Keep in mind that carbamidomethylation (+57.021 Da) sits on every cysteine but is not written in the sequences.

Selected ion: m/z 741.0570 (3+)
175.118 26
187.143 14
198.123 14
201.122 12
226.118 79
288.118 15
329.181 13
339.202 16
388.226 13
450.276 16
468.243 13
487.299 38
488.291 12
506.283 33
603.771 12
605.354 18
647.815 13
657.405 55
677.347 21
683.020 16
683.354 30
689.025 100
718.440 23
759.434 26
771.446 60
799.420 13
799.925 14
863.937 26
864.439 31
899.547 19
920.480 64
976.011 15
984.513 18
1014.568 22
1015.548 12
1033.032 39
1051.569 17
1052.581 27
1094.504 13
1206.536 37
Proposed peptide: GVPQIEVSFDIDKNGIVNVR and a sodium ion in place of a proton (+21.982 Da), position not fixed by the fragments
P(correct): 90%
Protein: Chaperone protein DnaK (dnaK, A0ABN3ZBE7)
Location: 438-457
Measured neutral mass: 2220.149 Da
Assignments:
175.118 26 y(1)
187.143 14 n/a
198.123 14 internal PQ-CO
201.122 12 n/a
226.118 79 internal PQ
288.118 15 n/a
329.181 13 n/a
339.202 16 internal PQI
388.226 13 y(3)
450.276 16 y(8)++
468.243 13 internal PQIE
487.299 38 y(4)
488.291 12 n/a
506.283 33 n/a
603.771 12 n/a
605.354 18 n/a
647.815 13 n/a
657.405 55 y(6)
677.347 21 n/a
683.020 16 n/a
683.354 30 n/a
689.025 100 y(18)+++
718.440 23 n/a
759.434 26 n/a
771.446 60 y(7)
799.420 13 y(14)++
799.925 14 y(14)++ iso1
863.937 26 y(15)++
864.439 31 y(15)++ iso1
899.547 19 y(8)
920.480 64 y(16)++
976.011 15 y(17)-NH3++
984.513 18 y(17)++
1014.568 22 y(9)
1015.548 12 n/a
1033.032 39 y(18)++
1051.569 17 n/a
1052.581 27 n/a
1094.504 13 b(10)
1206.536 37 n/a

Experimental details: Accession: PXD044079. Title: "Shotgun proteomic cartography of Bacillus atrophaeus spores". The biological source of the sample is Bacillus atrophaeus ATCC 9372. Sample details: strain: ATCC 9372; material: spores; extract: SDS-PAGE single band, trypsin digest. Cleavage enzyme: trypsin. Measurements were performed with Q Exactive HF as the instrument.